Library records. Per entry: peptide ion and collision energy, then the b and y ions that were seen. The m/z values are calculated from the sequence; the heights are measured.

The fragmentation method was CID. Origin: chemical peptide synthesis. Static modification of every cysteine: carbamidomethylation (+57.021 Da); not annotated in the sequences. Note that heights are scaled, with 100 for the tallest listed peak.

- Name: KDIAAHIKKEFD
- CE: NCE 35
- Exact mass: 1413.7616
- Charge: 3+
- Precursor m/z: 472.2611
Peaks
134.045   1% <y1>, 179.110   1% <b3++>, 244.129   2% <b2>, 281.113   2% <y2>, 318.677   4% <b6++>, 333.676   1% <y5++>
357.213   1% <b3>, 375.219   1% <b7++>, 390.219   9% <y6++>, 410.156   1% <y3>, 428.250   22% <b4>, 439.266   1% <b8++>
458.748   4% <y7++>, 494.267   3% <y8++>, 499.287   2% <b5>, 503.314   1% <b9++>, 529.785   8% <y9++>, 538.251   2% <y4>
567.835   2% <b10++>, 586.327   18% <y10++>, 636.346   5% <b6>, 641.369   4% <b11++>, 643.841   100% <y11++>, 666.346   7% <y5>
749.430   1% <b7>, 779.430   5% <y6>, 877.525   1% <b8>, 916.489   1% <y7>, 987.526   1% <y8>, 1005.620   1% <b9>
1058.563   1% <y9>

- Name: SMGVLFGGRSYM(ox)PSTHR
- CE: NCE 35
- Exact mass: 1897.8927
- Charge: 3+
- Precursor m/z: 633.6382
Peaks
207.116   1% <y3++>, 219.080   4% <b2>, 250.632   1% <y4++>, 276.101   7% <b3>, 299.159   2% <y5++>, 312.178   1% <y2>
372.677   4% <y6++>, 375.170   10% <b4>, 413.226   3% <y3>, 453.237   3% <b9++>, 454.208   3% <y7++>, 488.254   7% <b5>
496.753   5% <b10++>, 497.724   4% <y8++>, 500.258   3% <y4>, 575.775   8% <y9++>, 578.284   9% <b11++>, 597.310   24% <y5>
604.285   16% <y10++>, 651.802   5% <b12++>, 692.344   5% <b7>, 700.328   3% <b13++>, 706.330   63% <y12++>, 743.844   3% <b14++>
744.346   4% <y6>, 749.365   12% <b8>, 762.872   100% <y13++>, 794.368   5% <b15++>, 812.407   8% <y14++>, 840.917   93% <y15++>
862.898   5% <b16++>, 905.466   2% <b9>, 906.438   4% <y16++>, 907.409   4% <y7>, 992.498   4% <b10>, 994.441   3% <y8>
1155.562   1% <b11>

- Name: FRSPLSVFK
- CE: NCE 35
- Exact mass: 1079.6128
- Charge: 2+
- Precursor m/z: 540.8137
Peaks
294.181   43% <y2>, 297.186   1% <y5++>, 301.176   1% <b5++>, 304.177   9% <b2>, 344.692   2% <b6++>, 345.713   1% <y6++>
389.229   1% <y7++>, 391.209   4% <b3>, 393.250   7% <y3>, 394.227   7% <b7++>, 467.279   5% <y8++>, 467.761   5% <b8++>
480.282   8% <y4>, 488.262   1% <b4>, 593.366   1% <y5>, 601.346   13% <b5>, 688.378   18% <b6>, 690.419   7% <y6>
777.451   17% <y7>, 787.446   100% <b7>, 933.552   1% <y8>, 934.515   61% <b8>

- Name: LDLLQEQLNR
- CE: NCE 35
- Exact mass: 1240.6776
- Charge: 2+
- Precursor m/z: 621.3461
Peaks
175.119   1% <y1>, 229.118   5% <b2>, 289.162   12% <y2>, 330.177   3% <y5++>, 342.202   34% <b3>, 394.206   4% <y6++>
402.246   16% <y3>, 450.749   4% <y7++>, 455.286   20% <b4>, 507.291   100% <y8++>, 530.305   25% <y4>, 564.804   23% <y9++>
583.345   49% <b5>, 659.347   80% <y5>, 712.388   14% <b6>, 787.406   87% <y6>, 840.446   11% <b7>, 900.490   22% <y7>
953.530   9% <b8>, 1013.574   8% <y8>, 1067.573   7% <b9>, 1128.601   1% <y9>

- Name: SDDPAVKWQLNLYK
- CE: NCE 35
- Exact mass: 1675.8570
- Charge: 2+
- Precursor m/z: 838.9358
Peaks
310.176   3% <y2>, 318.093   1% <b3>, 357.177   1% <b7++>, 415.146   1% <b4>, 423.260   2% <y3>, 450.217   1% <b8++>
482.766   1% <y7++>, 486.183   4% <b5>, 514.246   1% <b9++>, 537.303   4% <y4>, 546.814   1% <y8++>, 585.251   13% <b6>
596.348   3% <y9++>, 627.809   1% <b11++>, 631.866   2% <y10++>, 650.387   4% <y5>, 680.393   100% <y11++>, 684.351   2% <b12++>
713.346   1% <b7>, 737.906   27% <y12++>, 765.883   1% <b13++>, 778.446   5% <y6>, 795.420   2% <y13++>, 899.426   2% <b8>
964.525   25% <y7>, 1027.484   2% <b9>, 1092.620   20% <y8>, 1140.568   2% <b10>, 1191.688   4% <y9>, 1254.611   1% <b11>
1262.726   1% <y10>, 1359.778   1% <y11>, 1367.695   3% <b12>, 1474.805   1% <y12>, 1530.759   1% <b13>

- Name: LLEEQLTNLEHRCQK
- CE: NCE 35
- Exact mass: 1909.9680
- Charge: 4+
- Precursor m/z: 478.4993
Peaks
147.113   1% <y1>, 218.105   1% <y3++>, 227.175   27% <b2>, 243.459   3% <y5+++>, 275.171   1% <y2>, 286.473   1% <y6+++>
296.155   1% <y4++>, 324.168   2% <y7+++>, 356.218   4% <b3>, 362.182   3% <y8+++>, 364.685   6% <y5++>, 429.206   7% <y6++>
433.559   7% <y10+++>, 435.202   2% <y3>, 476.246   1% <y11+++>, 485.261   4% <b4>, 485.748   4% <y7++>, 492.932   1% <b12+++>
519.260   2% <y12+++>, 542.769   52% <y8++>, 546.275   2% <b13+++>, 591.303   1% <y4>, 593.293   100% <y9++>, 599.969   28% <y14+++>
613.319   22% <b5>, 649.835   31% <y10++>, 660.843   2% <b11++>, 713.865   5% <y11++>, 726.403   8% <b6>, 728.362   1% <y5>
778.386   7% <y12++>, 818.909   1% <b13++>, 827.451   1% <b7>, 842.907   1% <y13++>, 857.405   1% <y6>, 899.449   1% <y14++>
941.494   1% <b8>, 1054.578   1% <b9>, 1183.620   1% <b10>

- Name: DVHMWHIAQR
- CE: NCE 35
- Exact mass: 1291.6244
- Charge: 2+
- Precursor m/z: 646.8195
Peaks
215.103   1% <b2>, 303.178   3% <y2>, 335.144   2% <b5++>, 352.162   13% <b3>, 374.215   7% <y3>, 460.216   1% <b7++>
471.242   3% <y7++>, 483.202   15% <b4>, 487.299   10% <y4>, 495.734   2% <b8++>, 539.772   42% <y8++>, 589.306   100% <y9++>
624.358   40% <y5>, 669.281   5% <b5>, 806.340   5% <b6>, 810.437   33% <y6>, 919.424   5% <b7>, 941.477   21% <y7>
990.461   3% <b8>, 1078.536   2% <y8>, 1118.520   4% <b9>, 1177.605   1% <y9>

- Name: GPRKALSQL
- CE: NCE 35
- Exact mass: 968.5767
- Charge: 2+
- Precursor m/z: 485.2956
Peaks
155.081   1% <b2>, 220.142   1% <b4++>, 255.661   1% <b5++>, 260.160   9% <y2>, 311.183   15% <b3>, 312.203   17% <b6++>
330.208   9% <y6++>, 347.193   22% <y3>, 355.719   11% <b7++>, 408.259   2% <y7++>, 419.748   65% <b8++>, 439.278   15% <b4>
456.785   6% <y8++>, 460.277   5% <y4>, 510.315   21% <b5>, 531.314   2% <y5>, 623.399   100% <b6>, 659.409   9% <y6>
710.431   35% <b7>, 815.510   1% <y7>, 838.489   3% <b8>

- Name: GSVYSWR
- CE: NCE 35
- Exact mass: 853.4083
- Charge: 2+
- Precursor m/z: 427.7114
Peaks
145.061   3% <b2>, 175.119   3% <y1>, 244.129   12% <b3>, 306.150   1% <y4++>, 355.685   56% <y5++>, 361.198   10% <y2>
399.201   18% <y6++>, 407.193   17% <b4>, 448.230   39% <y3>, 494.225   5% <b5>, 611.294   100% <y4>, 680.304   2% <b6>
710.362   14% <y5>, 797.394   1% <y6>

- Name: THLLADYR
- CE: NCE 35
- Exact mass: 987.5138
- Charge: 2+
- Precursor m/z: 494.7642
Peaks
175.119   1% <y1>, 239.114   27% <b2>, 319.169   1% <y5++>, 338.182   100% <y2>, 352.198   23% <b3>, 375.711   1% <y6++>
444.240   6% <y7++>, 453.209   3% <y3>, 465.282   8% <b4>, 524.246   10% <y4>, 536.319   4% <b5>, 637.330   26% <y5>
651.346   76% <b6>, 750.414   50% <y6>, 814.409   1% <b7>, 887.473   1% <y7>

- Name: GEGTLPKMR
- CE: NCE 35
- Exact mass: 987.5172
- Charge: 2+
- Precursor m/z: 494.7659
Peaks
175.119   5% <y1>, 187.071   7% <b2>, 244.093   7% <b3>, 266.157   3% <y4++>, 306.159   5% <y2>, 322.699   4% <y5++>
342.190   1% <b7++>, 345.140   8% <b4>, 373.223   7% <y6++>, 401.734   100% <y7++>, 407.710   3% <b8++>, 434.254   2% <y3>
458.225   6% <b5>, 466.255   16% <y8++>, 531.307   100% <y4>, 555.277   1% <b6>, 644.391   23% <y5>, 683.372   1% <b7>
745.439   6% <y6>, 802.460   19% <y7>, 814.413   6% <b8>